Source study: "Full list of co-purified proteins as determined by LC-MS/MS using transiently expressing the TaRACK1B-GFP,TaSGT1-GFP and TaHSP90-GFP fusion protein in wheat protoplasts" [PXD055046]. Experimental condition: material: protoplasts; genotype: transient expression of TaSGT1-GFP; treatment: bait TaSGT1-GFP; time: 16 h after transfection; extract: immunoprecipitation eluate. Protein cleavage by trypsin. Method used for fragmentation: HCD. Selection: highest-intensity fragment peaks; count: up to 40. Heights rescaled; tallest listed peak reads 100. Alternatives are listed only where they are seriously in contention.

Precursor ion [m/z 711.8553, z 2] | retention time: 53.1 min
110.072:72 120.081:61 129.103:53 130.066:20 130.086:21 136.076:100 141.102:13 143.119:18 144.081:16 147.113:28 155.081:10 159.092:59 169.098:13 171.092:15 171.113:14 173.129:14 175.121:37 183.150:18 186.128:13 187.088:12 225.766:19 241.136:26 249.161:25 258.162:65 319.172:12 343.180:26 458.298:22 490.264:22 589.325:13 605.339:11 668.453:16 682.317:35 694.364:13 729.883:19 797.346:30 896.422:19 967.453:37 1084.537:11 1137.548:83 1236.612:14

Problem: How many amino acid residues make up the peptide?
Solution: It has 13 residues.

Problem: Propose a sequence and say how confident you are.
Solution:
#1 WVGLAVDFSEGSR - confident

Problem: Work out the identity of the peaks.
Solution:
120.081  immonium F
143.119  int. GL-CO
159.092  immonium W
171.113  int. GL
175.121  y1
258.162  a2
319.172  y3
343.180  b3
682.317  y6
797.346  y7
896.422  y8
967.453  y9
1137.548  y11
1236.612  y12

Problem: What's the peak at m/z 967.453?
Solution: Ion: y9. m/z: 967.453. Corresponds to the last 9 residues (AVDFSEGSR), charge 1+.

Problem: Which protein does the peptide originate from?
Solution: UspA domain-containing protein (CFC21_005907, A0A9R1DAN1), residues 8 to 20 (other genes whose proteins hold it: 3).

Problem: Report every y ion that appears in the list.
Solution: y1, y3, y6, y7, y8, y9, y11 and y12.

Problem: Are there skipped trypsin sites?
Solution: No site was missed.